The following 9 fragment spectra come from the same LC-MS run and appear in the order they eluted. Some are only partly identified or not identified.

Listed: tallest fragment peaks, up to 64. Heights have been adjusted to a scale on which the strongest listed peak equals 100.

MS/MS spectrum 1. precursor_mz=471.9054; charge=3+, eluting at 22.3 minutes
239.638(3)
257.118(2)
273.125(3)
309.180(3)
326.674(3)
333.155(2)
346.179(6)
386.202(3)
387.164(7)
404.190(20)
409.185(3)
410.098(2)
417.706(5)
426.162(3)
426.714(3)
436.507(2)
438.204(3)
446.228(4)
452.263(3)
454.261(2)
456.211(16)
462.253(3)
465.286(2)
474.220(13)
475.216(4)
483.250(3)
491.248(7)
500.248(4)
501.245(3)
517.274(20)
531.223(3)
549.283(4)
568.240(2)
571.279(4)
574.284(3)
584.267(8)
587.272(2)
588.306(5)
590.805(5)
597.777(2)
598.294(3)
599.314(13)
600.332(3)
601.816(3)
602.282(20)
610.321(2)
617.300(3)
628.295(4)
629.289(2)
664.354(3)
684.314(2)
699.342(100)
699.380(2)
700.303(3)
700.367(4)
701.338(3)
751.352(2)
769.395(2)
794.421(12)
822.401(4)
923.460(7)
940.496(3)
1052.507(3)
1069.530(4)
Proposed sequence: unknown

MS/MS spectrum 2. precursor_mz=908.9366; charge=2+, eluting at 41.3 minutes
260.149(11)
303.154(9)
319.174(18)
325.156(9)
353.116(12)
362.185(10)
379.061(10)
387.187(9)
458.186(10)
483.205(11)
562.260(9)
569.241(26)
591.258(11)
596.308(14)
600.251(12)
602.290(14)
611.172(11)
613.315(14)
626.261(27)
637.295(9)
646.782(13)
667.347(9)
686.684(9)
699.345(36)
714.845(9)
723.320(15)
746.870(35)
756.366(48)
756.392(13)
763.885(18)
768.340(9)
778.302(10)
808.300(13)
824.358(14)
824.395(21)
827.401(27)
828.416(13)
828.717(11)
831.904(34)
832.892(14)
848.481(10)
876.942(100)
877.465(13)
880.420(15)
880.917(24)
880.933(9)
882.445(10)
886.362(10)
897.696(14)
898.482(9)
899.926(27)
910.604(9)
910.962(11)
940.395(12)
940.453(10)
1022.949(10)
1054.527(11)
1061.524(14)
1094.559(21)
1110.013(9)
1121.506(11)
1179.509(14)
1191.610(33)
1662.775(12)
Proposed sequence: no peptide assigned

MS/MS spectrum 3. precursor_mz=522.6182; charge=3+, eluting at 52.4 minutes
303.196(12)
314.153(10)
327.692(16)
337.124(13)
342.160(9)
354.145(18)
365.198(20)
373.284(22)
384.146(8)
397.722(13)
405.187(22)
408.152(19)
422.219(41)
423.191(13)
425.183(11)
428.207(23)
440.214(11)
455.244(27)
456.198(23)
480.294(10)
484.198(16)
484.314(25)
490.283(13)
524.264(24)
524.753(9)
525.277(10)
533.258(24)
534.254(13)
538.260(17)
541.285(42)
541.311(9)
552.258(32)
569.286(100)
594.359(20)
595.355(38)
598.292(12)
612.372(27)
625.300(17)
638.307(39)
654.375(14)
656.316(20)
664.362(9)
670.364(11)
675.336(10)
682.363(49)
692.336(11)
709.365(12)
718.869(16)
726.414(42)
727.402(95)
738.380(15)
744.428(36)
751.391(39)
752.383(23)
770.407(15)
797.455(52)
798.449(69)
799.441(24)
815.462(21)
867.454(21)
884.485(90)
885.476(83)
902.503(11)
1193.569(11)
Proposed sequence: none found

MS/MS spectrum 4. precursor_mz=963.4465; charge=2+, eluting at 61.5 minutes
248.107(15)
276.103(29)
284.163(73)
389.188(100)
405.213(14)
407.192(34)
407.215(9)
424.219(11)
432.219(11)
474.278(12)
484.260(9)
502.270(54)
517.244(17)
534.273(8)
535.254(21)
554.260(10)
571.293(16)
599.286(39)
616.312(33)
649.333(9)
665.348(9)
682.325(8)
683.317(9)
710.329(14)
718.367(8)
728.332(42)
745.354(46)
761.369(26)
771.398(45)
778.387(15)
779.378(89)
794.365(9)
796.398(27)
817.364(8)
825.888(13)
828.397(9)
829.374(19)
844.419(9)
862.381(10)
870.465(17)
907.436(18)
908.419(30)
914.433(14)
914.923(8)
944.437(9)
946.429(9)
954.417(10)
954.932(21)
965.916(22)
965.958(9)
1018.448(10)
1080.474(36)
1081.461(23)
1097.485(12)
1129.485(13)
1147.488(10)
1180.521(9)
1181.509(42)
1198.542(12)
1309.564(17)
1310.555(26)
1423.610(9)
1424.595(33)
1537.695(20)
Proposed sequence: TC(+71.04)LLNETGDEPFQ(-17.03)YKN
Confidence in the match: 55%
Not ruled out: TC(+71.04)LLNETGDEPFQYKN(-17.03) 15%; another sequence or form 30%
The fragments leave the site open.
Matched peaks (best match):
mz,ion
248.107,a2
276.103,b2
389.188,b3
407.192,y3-17
424.219,y3
474.278,a4
484.260,b4-18
502.270,b4
517.244,y4-18
535.254,y4
599.286,b5-17
616.312,b5
682.325,y5
728.332,b6-17
745.354,b6
779.378,y6
817.364,y14-17(2+)
825.888,y14(2+)
828.397,b7-18
829.374,b7-17
908.419,y7
954.417,parent-18(2+)
954.932,parent-17(2+)
1018.448,b9
1080.474,y9
1129.485,b10-18
1147.488,b10
1181.509,y10
1310.555,y11
1424.595,y12
1537.695,y13

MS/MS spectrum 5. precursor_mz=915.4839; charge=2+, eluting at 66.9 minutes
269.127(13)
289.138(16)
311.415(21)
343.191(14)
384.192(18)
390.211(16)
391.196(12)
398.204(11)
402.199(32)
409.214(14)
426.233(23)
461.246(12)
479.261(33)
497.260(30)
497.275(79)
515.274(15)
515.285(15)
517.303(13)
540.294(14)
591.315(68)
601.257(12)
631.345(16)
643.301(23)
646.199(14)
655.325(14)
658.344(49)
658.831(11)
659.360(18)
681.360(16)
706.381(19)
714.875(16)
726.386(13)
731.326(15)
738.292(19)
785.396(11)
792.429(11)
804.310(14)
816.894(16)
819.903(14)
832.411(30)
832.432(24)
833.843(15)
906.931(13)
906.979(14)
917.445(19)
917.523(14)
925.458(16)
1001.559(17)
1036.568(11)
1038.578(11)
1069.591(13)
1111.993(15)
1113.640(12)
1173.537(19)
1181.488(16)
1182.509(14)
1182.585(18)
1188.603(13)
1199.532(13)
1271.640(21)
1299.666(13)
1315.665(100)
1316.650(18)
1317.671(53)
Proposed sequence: GATATLPC(+71.04)VLGTT(-18.01)PPSYK
Confidence in the match: 20%
Not ruled out: GATATLPC(+71.04)VLGT(-18.01)TPPSYK 20%; another sequence or form 60%
The fragments leave the site open.
Matched peaks (best match):
mz,ion
384.192,b5-18
402.199,b5
497.275,b6-18
515.285,b6
591.315,y5
658.344,y12(2+)
706.381,y13-17(2+)
714.875,y13(2+)
832.411,y8
906.979,parent-17(2+)
1315.665,y12

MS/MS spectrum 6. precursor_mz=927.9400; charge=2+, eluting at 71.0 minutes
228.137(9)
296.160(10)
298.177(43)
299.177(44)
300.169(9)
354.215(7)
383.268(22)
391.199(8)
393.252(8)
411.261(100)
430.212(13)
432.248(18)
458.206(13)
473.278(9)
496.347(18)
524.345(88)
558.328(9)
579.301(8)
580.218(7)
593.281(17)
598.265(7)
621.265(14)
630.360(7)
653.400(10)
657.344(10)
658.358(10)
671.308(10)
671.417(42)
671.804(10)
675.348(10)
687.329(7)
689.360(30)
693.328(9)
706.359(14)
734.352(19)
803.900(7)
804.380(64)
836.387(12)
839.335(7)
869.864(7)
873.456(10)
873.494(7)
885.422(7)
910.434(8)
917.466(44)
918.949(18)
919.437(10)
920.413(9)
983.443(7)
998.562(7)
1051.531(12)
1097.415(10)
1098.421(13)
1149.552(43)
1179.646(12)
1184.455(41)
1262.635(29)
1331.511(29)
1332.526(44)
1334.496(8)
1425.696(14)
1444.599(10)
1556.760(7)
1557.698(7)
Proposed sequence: SPLIIFSDC(+71.04)DM(+15.99)NN(+0.98)AVK
Confidence in the match: 70%
Not ruled out: SPLIIFSDC(+71.04)DM(+15.99)N(+0.98)NAVK 5%; another sequence or form 25%
The fragments leave the site open.
Matched peaks (best match):
mz,ion
298.177,b3
383.268,a4
393.252,b4-18
411.261,b4
432.248,y4
496.347,a5
524.345,b5
653.400,b6-18
671.417,b6
693.328,y6
873.456,b8
919.437,parent-17(2+)
1097.415,y9
1184.455,y10
1331.511,y11
1332.526,y11 iso1
1444.599,y12
1557.698,y13

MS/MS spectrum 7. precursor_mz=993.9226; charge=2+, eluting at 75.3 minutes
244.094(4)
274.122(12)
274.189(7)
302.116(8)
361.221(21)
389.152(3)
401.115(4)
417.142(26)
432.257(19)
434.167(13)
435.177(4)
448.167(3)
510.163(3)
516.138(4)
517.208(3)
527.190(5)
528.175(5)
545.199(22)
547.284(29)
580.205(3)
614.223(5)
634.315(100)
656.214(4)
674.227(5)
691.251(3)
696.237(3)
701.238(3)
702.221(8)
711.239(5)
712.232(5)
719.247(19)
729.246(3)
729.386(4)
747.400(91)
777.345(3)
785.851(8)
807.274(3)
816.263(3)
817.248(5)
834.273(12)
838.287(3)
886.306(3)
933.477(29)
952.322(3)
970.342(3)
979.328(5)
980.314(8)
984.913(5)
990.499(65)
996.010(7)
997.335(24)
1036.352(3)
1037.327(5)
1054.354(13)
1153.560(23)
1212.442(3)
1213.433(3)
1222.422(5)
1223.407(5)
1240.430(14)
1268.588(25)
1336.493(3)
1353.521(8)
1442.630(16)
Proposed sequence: N(-17.03)GFDQC(+71.04)DYGWLSDASVR
Confidence in the match: 55%
Not ruled out: NGFDQ(-17.03)C(+71.04)DYGWLSDASVR 15%; another sequence or form 30%
The fragments leave the site open.
Matched peaks (best match):
mz,ion
244.094,DQ internal
274.122,a3
274.189,y2
302.116,b3
361.221,y3
417.142,b4
432.257,y4
510.163,C(+71.04)DYG internal
517.208,a5
527.190,b5-18
528.175,b5-17
545.199,b5
547.284,y5
634.315,y6
691.251,a6
701.238,b6-18
702.221,b6-17
719.247,b6
729.386,y7-18
747.400,y7
777.345,y13-17(2+)
785.851,y13(2+)
816.263,b7-18
817.248,b7-17
834.273,b7
933.477,y8
979.328,b8-18
980.314,b8-17
984.913,parent-18(2+)
990.499,y9
997.335,b8
1036.352,b9-18
1037.327,b9-17
1054.354,b9
1153.560,y10
1212.442,a10
1222.422,b10-18
1223.407,b10-17
1240.430,b10
1268.588,y11
1336.493,b11-17
1353.521,b11
1442.630,y12

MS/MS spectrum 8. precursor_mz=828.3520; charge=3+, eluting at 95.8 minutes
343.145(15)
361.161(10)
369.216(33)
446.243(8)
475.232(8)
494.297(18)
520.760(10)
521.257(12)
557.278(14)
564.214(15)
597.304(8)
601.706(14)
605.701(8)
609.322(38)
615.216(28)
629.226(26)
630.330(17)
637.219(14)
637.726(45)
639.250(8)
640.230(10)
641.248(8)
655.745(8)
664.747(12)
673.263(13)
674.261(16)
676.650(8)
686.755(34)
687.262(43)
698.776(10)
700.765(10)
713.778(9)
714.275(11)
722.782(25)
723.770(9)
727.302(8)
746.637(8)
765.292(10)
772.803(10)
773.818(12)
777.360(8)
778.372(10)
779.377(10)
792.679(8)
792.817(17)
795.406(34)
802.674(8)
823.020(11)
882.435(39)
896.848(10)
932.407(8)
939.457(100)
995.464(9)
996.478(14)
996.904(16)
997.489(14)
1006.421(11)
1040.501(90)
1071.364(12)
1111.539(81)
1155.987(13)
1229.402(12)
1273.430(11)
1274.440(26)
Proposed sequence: VSC(+71.04)LGVTDDGMAVATGSWDSFLK and an iron(III) ion in place of three protons (+52.911 Da), position not fixed by the fragments
Confidence in the match: 40%
Not ruled out: another sequence or form 60%
Matched peaks:
mz,ion
343.145,b3-18
494.297,y4
520.760,y9(2+)
521.257,y9(2+) iso1
597.304,y11-17(2+)
609.322,y5
630.330,b6
778.372,y6-17
779.377,y6-17 iso1
795.406,y6
882.435,y7
939.457,y8
996.904,y19-17(2+)
1040.501,y9
1071.364,b10
1111.539,y10
1273.430,b12

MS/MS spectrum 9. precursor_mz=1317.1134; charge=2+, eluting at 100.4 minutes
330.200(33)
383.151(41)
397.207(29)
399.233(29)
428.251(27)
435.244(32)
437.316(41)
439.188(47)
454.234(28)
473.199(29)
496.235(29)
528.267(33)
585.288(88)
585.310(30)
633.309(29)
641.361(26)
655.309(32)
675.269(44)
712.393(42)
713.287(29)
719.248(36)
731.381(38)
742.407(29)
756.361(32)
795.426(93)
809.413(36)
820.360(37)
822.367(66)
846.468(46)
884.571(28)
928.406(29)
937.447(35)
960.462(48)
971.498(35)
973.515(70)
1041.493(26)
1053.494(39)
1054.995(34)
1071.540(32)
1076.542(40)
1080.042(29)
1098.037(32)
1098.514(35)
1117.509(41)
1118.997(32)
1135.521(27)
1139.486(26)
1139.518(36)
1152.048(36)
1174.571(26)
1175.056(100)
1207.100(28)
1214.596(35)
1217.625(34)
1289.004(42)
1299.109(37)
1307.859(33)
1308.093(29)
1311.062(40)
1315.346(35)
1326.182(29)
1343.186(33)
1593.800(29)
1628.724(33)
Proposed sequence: GVEIEGPLSTETN(+0.98)WDIAHMISGFE
Confidence in the match: 40%
Not ruled out: another sequence or form 60%
Matched peaks:
mz,ion
399.233,b4
439.188,y4
528.267,b5
585.288,b6
795.426,b8
820.360,y7
1041.493,b19(2+)
1053.494,y19(2+)
1098.037,b20(2+)
1174.571,y21(2+)
1308.093,parent-18(2+)

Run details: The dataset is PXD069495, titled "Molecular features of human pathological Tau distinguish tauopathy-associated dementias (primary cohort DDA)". The biological material was derived from Homo sapiens. The sample: material: cerebral cortex; clinical group: Alzheimer disease; extract: sarkosyl-insoluble fraction. Proteins were subjected to digestion with trypsin. Recorded on timsTOF Pro.